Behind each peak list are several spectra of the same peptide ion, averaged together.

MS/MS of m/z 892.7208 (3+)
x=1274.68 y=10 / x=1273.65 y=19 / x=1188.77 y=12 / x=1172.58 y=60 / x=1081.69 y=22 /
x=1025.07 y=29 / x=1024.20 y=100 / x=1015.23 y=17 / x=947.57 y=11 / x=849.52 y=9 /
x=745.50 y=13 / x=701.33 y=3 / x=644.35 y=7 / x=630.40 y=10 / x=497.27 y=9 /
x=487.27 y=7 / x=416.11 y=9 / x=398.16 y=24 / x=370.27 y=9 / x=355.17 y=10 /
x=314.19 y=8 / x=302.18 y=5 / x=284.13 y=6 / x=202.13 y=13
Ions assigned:
1024.20: y19(2+)
1172.58: y10
398.16: b5-H2O
1081.69: y20(2+)
1273.65: y11
1015.23: y19-H2O(2+)
745.50: y13(2+)
202.13: b3
1188.77: y22(2+)
630.40: b7
416.11: b5
497.27: b6-H2O or y13(3+)
487.27: a6
284.13: b4-NH3
Top hit: GGSVDVDPQGGAM[Oxidation]SETPESDTPYAHR
Reliability: 90%
Could also be: n/a
Modified residues: oxidation on M13
Calculated mass: 2675.1406 Da
Backbone bonds with an ion: 8 of 25
Residues the ladder does not order: G1-S3, P8-M13, S14-E15, P17-R26

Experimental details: Species sampled: Zea mays. Precursors were fragmented using HCD. Expect fragment mass errors of up to 0.5 m/z.